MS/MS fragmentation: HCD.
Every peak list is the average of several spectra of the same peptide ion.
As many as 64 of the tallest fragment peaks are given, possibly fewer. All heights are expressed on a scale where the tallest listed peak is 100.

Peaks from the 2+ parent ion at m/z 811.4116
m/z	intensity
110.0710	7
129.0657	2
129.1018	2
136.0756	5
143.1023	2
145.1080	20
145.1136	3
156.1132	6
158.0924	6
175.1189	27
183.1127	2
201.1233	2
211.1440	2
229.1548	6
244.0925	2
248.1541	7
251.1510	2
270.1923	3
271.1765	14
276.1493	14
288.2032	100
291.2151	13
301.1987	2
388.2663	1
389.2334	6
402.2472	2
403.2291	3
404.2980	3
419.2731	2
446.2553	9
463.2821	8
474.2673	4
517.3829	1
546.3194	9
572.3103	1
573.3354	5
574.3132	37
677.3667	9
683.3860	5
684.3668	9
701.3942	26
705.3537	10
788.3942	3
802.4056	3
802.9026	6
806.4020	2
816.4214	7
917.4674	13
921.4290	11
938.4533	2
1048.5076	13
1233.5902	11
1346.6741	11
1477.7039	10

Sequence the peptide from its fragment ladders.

Precursor record: m/z 811.4116 | charge 2+ | neutral mass 1620.809 Da.

y ladder (C-terminus first), start = water + proton (19.018):
y1 175.1189: +156.1011 = R
y2 288.2032: +113.0843 = L/I
y3 403.2291: +115.0259 = D
y4 474.2673: +71.0382 = A
y5 573.3354: +99.0681 = V
y6 701.3942: +128.0588 = Q
y7 816.4214: +115.0272 = D
y8 917.4674: +101.0460 = T
y9 1048.5076: +131.0402 = M
y11 1233.5902: +185.0826 = possibly A + N, or G + Q
y12 1346.6741: +113.0839 = L/I
From the final y ion to the whole peptide (MH+): 275.14 = M with the terminal +144.10

b series | from N-terminus | start H+ (1.007):
b1 276.1493: +275.1420 = M with the terminal +144.10
b2 389.2334: +113.0841 = L/I
b3 446.2553: +57.0219 = G
b4 574.3132: +128.0579 = Q
b5 705.3537: +131.0405 = M
b6 806.4020: +101.0483 = T
b7 921.4290: +115.0270 = D

The matching peptide is [iTRAQ4plex]-MLGQMTDQVADLR; 1620.809 Da is its calculated mass. The ladders do not distinguish L from I.

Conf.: 0.99
Fragment annotation: {"cleaved tag": 145.11, "y1-NH3": 158.09, "y1": 175.12, "internal-DQ": 244.09, "a1": 248.15, "y2-H2O": 270.19, "y2-NH3": 271.18, "b1": 276.15, "y2": 288.20, "b2": 389.23, "y3": 403.23, "b3": 446.26, "y4": 474.27, "a4": 546.32, "y5": 573.34, "b4": 574.31, "a5": 677.37, "y6-H2O": 683.39, "y6-NH3": 684.37, "y6": 701.39, "b5": 705.35, "b6-H2O": 788.39, "p-H2O 2+": 802.41, "p-NH3 2+": 802.90, "b6": 806.40, "y7": 816.42, "y8": 917.47, "b7": 921.43, "y9": 1048.51, "y11": 1233.59, "y12": 1346.67}